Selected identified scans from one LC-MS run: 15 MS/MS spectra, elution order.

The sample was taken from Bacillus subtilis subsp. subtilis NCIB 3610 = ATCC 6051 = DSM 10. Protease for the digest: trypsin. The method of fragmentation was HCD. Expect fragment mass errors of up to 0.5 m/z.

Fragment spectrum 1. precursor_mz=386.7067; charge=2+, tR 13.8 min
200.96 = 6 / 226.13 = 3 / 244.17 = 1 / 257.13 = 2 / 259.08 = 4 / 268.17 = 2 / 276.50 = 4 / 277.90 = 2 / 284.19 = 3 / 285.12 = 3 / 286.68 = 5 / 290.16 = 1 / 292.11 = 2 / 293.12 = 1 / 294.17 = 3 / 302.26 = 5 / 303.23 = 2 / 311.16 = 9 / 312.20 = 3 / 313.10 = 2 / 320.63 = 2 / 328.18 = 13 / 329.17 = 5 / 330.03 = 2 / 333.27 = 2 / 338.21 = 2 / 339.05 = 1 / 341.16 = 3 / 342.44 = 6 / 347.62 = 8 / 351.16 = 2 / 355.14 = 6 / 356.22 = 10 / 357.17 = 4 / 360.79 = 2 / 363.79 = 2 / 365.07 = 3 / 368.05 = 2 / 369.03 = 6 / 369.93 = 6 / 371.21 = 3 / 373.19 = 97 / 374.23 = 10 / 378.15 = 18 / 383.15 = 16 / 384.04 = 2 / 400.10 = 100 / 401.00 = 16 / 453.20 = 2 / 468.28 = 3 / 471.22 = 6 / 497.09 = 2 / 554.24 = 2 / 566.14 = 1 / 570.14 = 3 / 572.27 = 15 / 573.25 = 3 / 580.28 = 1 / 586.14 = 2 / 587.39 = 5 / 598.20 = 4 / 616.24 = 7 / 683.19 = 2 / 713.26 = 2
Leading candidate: RGADPTR (confident, 99%)
Peak identities:
257.13	a3
259.08	y2-NH3
268.17	b3-NH3
285.12	b3
355.14	y3-H2O
356.22	y3-NH3
373.19	y3
374.23	y3 iso1
383.15	b4-NH3
384.04	b4-NH3 iso1
400.10	b4
401.00	b4 iso1
471.22	y4-NH3
616.24	y6

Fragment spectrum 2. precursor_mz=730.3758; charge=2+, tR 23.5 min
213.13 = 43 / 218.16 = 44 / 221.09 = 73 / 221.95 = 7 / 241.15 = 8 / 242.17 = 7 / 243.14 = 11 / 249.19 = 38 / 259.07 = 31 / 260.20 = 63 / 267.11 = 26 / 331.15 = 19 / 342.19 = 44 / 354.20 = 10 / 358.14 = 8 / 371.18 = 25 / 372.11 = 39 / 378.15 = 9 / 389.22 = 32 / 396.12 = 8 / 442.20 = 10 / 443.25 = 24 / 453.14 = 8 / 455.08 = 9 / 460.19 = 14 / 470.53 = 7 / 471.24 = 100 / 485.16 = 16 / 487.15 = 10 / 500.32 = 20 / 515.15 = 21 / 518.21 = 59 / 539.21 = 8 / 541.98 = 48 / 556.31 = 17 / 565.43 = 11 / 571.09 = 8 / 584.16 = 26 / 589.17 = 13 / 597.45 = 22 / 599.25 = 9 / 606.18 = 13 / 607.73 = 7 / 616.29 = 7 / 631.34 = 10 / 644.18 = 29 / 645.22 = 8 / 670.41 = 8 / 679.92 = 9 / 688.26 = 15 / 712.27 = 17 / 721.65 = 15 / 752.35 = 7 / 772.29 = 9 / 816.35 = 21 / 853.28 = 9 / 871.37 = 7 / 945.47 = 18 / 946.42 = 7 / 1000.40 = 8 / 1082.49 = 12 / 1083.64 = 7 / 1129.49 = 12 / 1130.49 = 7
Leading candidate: TFEHEKVEELAK (confident, 99%)
Peak identities:
218.16	y2
221.09	a2
249.19	b2
331.15	y3
378.15	b3
442.20	y4-H2O
443.25	y4-NH3
460.19	y4
487.15	a4
515.15	b4
541.98	y9 2+
565.43	b9 2+
589.17	y5
606.18	y10 2+
616.29	a5
644.18	b5
645.22	b5 iso1
679.92	y11 2+
688.26	y6
772.29	b6
816.35	y7
853.28	b7-H2O
871.37	b7
945.47	y8
946.42	y8 iso1
1000.40	b8
1082.49	y9
1083.64	y9 iso1
1129.49	b9
1130.49	b9 iso1

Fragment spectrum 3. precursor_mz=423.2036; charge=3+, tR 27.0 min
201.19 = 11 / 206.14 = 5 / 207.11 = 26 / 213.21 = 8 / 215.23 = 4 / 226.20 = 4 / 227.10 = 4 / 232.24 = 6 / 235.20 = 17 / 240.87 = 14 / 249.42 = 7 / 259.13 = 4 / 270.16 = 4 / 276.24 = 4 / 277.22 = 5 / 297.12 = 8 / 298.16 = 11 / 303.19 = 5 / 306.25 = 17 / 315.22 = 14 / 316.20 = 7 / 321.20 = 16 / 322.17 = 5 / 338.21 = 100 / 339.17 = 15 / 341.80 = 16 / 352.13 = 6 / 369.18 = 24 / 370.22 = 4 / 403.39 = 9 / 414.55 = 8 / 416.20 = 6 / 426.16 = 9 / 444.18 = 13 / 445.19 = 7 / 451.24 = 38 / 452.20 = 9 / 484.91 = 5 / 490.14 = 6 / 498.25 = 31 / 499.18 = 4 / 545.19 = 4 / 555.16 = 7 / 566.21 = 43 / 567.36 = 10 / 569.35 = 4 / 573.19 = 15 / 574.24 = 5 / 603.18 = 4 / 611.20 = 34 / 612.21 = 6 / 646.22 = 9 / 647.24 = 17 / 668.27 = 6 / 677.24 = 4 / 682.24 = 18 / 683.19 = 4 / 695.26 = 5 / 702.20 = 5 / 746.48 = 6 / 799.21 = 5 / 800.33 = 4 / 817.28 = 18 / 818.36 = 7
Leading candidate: KWEEEDIYR (confident, 99%)
Peak identities:
297.12	b2-H2O
298.16	b2-NH3
315.22	b2
321.20	y2-NH3
338.21	y2
416.20	a3
426.16	b3-H2O
444.18	b3
451.24	y3
452.20	y3 iso1
566.21	y4
567.36	y4 iso1
573.19	b4
574.24	b4 iso1
695.26	y5
702.20	b5
817.28	b6
818.36	b6 iso1

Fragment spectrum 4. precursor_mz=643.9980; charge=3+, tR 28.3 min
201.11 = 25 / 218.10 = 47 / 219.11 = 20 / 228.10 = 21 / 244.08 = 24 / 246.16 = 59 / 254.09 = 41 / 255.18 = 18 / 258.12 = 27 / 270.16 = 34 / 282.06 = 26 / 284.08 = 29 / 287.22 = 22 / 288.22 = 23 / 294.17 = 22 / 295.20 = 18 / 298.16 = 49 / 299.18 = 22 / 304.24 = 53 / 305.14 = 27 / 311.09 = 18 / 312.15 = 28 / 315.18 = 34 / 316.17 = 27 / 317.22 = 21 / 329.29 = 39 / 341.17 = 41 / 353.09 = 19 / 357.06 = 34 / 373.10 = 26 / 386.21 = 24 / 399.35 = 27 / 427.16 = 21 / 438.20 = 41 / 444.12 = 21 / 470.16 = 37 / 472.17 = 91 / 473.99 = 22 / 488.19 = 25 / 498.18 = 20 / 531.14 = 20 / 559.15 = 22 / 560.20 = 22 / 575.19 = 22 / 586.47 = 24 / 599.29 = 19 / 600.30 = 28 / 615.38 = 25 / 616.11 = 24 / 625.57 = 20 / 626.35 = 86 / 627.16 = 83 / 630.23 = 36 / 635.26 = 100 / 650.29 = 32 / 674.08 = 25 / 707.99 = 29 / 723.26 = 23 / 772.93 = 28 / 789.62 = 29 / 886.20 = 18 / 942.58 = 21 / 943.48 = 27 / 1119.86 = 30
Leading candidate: AGGEAVVVQGDVTKEEDVK (fairly confident, 90%)
Peak identities:
246.16	y2
287.22	a4
315.18	b4
386.21	b5
674.08	y12 2+
772.93	y14 2+

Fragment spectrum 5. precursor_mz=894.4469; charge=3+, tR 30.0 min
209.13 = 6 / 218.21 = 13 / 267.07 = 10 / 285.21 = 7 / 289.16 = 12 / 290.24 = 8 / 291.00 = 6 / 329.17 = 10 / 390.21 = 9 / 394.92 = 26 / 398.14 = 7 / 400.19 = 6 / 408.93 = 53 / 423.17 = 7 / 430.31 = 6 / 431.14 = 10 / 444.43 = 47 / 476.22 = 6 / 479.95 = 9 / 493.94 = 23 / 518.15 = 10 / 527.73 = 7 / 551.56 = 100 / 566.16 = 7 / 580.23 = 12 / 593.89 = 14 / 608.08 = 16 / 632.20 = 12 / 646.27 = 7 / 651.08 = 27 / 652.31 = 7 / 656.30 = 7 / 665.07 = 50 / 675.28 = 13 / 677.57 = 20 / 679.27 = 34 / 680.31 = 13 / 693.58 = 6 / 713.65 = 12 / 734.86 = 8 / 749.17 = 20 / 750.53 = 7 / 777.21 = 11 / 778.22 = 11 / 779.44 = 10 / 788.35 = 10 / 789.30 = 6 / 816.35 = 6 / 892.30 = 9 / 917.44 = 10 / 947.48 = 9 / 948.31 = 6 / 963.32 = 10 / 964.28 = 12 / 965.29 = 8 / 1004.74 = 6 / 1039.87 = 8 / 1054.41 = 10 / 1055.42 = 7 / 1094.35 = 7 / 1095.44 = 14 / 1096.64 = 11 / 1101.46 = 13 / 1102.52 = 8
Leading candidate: RTNAHVHAVDINPAMHEIAQEEAK (confident, 99%)
Peak identities:
218.21	y2
329.17	y3-H2O
394.92	y7 2+
408.93	b7 2+
444.43	b8 2+
476.22	y4
493.94	b9 2+
551.56	b10 2+
580.23	b5
632.20	b17 3+
665.07	b12 2+
675.28	y6
677.57	y12 2+
679.27	b6
680.31	b6 iso1
713.65	b13 2+
749.17	b14 2+
788.35	y7
789.30	y7 iso1
816.35	b7
917.44	y8
947.48	b17 2+
1054.41	y9
1055.42	y9 iso1
1101.46	b10
1102.52	b10 iso1

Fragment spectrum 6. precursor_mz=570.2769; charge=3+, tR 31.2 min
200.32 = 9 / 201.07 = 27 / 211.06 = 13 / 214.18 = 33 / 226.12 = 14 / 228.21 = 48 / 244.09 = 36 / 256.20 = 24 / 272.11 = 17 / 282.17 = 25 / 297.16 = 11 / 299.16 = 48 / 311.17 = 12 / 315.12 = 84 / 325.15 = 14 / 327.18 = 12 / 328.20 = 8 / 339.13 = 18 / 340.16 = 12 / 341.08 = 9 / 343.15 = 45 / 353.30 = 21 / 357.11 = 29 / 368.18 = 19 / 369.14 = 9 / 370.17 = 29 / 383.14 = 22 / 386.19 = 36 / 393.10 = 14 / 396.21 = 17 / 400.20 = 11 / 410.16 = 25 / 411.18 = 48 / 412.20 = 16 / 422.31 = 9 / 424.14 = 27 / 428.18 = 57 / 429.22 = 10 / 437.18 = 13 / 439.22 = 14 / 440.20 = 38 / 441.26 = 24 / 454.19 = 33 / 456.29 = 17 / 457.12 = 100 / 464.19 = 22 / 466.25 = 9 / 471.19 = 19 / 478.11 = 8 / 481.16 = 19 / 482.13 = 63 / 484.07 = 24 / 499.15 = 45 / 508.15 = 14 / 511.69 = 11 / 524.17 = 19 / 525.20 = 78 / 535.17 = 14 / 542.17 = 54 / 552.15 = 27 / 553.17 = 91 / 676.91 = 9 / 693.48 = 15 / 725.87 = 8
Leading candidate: ASTPGVM[+15.9949]SHSM[+15.9949]IFGVR (fairly confident, 85%)
Peak identities:
256.20	y2-H2O
339.13	b4-H2O
357.11	b4
396.21	b5-H2O
482.13	y8 2+
525.20	y9 2+
676.91	y12 2+

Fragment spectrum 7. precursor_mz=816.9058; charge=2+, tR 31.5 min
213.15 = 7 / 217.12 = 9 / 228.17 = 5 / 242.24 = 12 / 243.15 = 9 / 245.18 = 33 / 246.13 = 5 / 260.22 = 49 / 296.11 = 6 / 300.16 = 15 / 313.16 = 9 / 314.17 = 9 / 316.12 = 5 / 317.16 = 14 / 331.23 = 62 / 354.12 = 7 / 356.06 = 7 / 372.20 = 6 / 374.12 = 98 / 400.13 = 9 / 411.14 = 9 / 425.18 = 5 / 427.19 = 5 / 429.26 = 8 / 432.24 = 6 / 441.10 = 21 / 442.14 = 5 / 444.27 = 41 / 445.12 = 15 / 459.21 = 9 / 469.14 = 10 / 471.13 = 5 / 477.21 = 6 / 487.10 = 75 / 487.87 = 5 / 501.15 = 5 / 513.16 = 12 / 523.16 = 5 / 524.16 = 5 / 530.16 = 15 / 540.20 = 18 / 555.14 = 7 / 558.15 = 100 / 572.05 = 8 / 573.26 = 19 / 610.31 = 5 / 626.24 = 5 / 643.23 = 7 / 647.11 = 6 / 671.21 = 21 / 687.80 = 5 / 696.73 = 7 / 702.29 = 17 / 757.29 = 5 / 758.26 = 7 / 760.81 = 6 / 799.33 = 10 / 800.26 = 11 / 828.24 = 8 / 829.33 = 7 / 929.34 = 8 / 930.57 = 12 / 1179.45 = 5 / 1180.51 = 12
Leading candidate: IKPDSYTAFSYANR (fairly confident, 90%)
Peak identities:
242.24	b2
513.16	a5
610.31	y5
757.29	y6
828.24	y7
929.34	y8
1179.45	y10

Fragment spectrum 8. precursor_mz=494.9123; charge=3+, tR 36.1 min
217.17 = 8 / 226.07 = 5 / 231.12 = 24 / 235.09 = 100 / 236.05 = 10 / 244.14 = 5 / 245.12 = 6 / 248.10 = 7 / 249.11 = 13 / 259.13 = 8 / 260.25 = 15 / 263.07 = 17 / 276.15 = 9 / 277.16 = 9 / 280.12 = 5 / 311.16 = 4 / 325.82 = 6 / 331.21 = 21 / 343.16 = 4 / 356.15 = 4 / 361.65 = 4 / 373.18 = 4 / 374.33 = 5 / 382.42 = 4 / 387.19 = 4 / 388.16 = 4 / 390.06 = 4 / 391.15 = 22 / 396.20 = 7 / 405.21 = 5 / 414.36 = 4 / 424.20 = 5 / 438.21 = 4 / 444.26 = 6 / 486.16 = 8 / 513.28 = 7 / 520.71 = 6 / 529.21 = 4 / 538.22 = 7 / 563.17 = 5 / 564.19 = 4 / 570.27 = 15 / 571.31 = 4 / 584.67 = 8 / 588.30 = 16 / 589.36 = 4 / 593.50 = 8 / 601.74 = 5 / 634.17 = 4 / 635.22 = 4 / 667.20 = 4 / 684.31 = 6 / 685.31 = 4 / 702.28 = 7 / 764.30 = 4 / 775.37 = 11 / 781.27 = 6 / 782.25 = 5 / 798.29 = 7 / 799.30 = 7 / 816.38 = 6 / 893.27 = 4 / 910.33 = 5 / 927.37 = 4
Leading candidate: DFQFENNGSLAIK (confident, 99%)
Peak identities:
235.09	a2
260.25	y2
263.07	b2
331.21	y3
391.15	b3
444.26	y4
513.28	y5-H2O
538.22	b4
588.30	y6
589.36	y6 iso1
667.20	b5
781.27	b6
816.38	y8

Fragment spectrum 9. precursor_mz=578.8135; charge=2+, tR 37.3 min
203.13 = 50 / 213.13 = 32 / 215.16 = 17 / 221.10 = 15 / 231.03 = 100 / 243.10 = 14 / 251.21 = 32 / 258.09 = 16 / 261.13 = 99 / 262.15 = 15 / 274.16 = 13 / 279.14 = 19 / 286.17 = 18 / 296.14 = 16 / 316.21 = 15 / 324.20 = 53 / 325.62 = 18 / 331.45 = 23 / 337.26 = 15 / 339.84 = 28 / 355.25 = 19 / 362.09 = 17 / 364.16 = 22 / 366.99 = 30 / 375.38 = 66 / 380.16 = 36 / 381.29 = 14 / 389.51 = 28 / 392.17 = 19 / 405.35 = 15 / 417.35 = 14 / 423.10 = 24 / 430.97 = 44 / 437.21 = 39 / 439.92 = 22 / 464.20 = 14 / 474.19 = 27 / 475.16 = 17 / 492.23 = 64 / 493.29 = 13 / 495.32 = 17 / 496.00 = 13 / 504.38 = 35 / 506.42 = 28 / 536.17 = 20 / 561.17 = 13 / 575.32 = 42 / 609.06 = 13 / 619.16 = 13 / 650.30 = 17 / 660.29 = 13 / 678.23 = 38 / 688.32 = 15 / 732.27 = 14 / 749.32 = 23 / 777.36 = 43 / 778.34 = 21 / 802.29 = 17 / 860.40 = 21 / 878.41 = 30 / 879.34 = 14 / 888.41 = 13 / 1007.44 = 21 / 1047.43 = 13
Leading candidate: KIIHWVTEM (confident, 99%)
Peak identities:
279.14	y2
337.26	b3-H2O
355.25	b3
362.09	y3-H2O
380.16	y3
464.20	a4
474.19	b4-H2O
492.23	b4
493.29	b4 iso1
504.38	b8 2+
650.30	a5
660.29	b5-H2O
678.23	b5
777.36	b6
778.34	b6 iso1
802.29	y6
860.40	b7-H2O
878.41	b7
879.34	b7 iso1
1007.44	b8

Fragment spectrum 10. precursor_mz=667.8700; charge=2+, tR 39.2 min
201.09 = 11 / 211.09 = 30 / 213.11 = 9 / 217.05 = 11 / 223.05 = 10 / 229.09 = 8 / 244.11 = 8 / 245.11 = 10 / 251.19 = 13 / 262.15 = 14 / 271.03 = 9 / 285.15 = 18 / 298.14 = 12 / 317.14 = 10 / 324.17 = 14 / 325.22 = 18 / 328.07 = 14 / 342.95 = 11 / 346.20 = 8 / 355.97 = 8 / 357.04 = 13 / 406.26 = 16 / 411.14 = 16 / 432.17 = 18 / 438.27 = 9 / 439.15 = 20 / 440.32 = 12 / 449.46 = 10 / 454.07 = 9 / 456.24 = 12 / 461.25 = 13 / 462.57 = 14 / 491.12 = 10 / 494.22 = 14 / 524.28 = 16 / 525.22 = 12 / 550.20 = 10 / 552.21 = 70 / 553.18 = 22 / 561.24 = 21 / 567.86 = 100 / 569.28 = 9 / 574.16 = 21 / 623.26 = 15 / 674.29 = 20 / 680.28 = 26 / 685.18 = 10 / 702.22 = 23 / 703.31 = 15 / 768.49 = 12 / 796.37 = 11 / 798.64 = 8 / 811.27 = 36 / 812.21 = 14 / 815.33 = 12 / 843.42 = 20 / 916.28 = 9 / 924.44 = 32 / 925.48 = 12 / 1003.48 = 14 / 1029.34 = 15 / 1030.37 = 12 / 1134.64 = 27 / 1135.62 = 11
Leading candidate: AEPILHIEGLDK (confident, 99%)
Peak identities:
201.09	b2
244.11	y2-H2O
262.15	y2
298.14	b3
406.26	y7 2+
411.14	b4
432.17	y4
524.28	b5
561.24	y5
567.86	y10 2+
674.29	y6
811.27	y7
812.21	y7 iso1
924.44	y8
925.48	y8 iso1
1134.64	y10
1135.62	y10 iso1

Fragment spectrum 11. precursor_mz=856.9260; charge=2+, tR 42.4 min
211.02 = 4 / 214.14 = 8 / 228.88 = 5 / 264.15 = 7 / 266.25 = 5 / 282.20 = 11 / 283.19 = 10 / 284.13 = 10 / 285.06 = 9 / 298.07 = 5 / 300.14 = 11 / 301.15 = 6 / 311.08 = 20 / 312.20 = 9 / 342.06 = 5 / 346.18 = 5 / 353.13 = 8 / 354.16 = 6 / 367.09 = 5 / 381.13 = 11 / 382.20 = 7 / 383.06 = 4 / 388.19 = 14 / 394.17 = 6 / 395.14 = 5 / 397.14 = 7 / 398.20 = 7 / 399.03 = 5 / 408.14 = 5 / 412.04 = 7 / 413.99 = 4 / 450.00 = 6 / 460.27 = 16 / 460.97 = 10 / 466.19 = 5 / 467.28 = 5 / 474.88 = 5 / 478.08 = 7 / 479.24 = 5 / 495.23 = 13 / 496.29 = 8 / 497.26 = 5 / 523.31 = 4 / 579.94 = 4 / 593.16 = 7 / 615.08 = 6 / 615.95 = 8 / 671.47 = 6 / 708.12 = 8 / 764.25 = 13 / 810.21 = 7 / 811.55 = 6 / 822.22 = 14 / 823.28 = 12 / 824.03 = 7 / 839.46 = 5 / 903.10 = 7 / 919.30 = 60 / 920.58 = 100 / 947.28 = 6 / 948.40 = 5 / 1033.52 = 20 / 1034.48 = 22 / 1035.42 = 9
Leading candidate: GELPSPVNPPSGC[+57.0215]VFR (fairly confident, 90%)
Peak identities:
282.20	b3-H2O
300.14	b3
397.14	b4
460.27	y8 2+
466.19	b5-H2O
708.12	y6-NH3
764.25	y14 2+
822.22	y7
919.30	y8
1033.52	y9

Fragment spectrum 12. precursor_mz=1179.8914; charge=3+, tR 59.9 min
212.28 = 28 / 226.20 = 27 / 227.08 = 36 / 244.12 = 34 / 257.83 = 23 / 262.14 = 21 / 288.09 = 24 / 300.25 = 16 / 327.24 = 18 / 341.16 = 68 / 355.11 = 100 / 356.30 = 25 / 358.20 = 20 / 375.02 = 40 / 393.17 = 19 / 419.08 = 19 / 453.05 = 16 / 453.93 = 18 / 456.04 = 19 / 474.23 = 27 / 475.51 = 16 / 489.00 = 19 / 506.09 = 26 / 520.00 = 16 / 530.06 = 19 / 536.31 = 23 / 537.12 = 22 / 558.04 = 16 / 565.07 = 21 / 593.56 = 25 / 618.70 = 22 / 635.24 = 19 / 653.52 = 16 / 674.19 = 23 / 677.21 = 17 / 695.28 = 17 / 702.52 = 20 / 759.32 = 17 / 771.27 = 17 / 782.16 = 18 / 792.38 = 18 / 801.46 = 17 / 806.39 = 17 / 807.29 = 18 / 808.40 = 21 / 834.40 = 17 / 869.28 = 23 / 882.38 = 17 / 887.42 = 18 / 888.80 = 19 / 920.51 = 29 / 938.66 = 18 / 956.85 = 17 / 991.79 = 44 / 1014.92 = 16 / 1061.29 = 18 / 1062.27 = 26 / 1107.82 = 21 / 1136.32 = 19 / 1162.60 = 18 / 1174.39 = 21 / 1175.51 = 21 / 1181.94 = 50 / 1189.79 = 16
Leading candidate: TYQLENTC[+57.0215]FATINPEQPDQLLEEEAEVIDK (fairly confident, 90%)
Peak identities:
262.14	y2
375.02	y3
393.17	b3
474.23	y4
489.00	b4-NH3
506.09	b4
635.24	b5
674.19	y6
991.79	y17 2+
1061.29	y9
1174.39	y10

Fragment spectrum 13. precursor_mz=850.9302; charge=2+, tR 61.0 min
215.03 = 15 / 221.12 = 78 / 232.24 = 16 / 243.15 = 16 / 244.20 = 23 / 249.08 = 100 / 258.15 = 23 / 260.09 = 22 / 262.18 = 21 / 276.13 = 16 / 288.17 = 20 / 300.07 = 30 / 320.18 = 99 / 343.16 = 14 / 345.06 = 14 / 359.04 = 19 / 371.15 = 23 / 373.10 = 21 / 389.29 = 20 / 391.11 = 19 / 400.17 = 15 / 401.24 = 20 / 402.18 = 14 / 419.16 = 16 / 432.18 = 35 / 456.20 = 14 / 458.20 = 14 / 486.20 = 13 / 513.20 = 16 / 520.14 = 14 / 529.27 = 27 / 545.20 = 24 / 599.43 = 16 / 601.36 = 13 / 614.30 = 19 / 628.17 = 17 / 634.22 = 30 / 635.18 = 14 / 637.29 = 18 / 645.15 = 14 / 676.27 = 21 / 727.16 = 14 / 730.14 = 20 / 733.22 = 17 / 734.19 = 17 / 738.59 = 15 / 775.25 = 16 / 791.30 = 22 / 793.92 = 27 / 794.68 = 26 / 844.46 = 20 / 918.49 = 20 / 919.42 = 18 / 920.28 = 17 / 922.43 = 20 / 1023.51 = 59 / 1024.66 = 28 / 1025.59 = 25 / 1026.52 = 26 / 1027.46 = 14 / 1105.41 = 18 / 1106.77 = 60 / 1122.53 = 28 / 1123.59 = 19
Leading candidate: [-17.0265]-QLPSDASEDFVQILR (fairly confident, 90%)
Peak identities:
288.17	y2
391.11	b4-H2O
401.24	y3
529.27	y4
1106.77	y9

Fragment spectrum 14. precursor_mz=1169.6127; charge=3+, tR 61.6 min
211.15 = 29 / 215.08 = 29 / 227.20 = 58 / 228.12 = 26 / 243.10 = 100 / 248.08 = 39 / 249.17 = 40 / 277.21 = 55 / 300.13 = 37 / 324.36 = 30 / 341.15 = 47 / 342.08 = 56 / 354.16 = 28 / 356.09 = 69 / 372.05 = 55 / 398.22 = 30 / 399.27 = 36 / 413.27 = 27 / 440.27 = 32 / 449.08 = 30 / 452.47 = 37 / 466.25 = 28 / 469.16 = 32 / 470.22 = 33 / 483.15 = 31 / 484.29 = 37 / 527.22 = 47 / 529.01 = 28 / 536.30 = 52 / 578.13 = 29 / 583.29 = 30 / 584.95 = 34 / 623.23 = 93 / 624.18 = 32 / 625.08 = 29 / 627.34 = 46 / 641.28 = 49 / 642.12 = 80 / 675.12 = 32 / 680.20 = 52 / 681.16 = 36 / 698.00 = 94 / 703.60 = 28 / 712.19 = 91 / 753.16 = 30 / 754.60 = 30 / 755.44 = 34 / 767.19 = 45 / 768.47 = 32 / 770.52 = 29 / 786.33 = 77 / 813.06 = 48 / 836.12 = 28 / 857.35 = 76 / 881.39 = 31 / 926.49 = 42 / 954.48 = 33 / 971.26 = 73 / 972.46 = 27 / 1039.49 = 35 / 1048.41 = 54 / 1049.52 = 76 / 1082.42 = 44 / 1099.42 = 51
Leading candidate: LEIINGLKEDGVLIYIGDEPLLQNAYSC[+57.0215]QTK (confident, 99%)
Peak identities:
215.08	a2
243.10	b2
248.08	y2
356.09	b3
469.16	b4
536.30	y4
583.29	b5
623.23	y5
624.18	y5 iso1
641.28	b12 2+
698.00	b13 2+
754.60	b14 2+
786.33	y6
836.12	b15 2+
857.35	y7
971.26	y8
972.46	y8 iso1
1099.42	y9

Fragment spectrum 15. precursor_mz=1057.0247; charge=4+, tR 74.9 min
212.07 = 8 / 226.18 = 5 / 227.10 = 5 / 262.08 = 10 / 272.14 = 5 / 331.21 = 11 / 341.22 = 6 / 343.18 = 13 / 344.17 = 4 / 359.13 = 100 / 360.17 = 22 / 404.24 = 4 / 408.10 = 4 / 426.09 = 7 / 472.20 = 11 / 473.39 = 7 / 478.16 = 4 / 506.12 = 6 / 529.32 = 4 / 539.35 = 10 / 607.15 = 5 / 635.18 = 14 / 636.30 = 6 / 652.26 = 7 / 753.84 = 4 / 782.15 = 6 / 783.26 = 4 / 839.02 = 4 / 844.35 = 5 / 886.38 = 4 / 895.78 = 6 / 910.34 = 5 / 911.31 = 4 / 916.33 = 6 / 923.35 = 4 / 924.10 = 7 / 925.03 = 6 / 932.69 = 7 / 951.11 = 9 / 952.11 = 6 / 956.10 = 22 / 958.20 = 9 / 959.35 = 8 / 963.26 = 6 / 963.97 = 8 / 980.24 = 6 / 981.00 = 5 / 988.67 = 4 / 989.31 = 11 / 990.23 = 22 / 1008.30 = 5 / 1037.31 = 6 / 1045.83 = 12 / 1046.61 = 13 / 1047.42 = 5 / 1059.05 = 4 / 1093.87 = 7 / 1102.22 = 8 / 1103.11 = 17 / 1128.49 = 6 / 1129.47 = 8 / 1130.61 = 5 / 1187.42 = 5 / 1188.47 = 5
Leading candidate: IPQSLIEEFEKTEEDGMILIPGGFFEFGLNENEIPDK (fairly confident, 90%)
Peak identities:
262.08	y2
359.13	y3
360.17	y3 iso1
408.10	b4-H2O
426.09	b4
472.20	y4
539.35	b5
635.18	b6-NH3
636.30	b6-NH3 iso1
652.26	b6
844.35	y7
910.34	b8
958.20	y8
989.31	b17 2+
1045.83	b18 2+
1102.22	b19 2+
1128.49	y10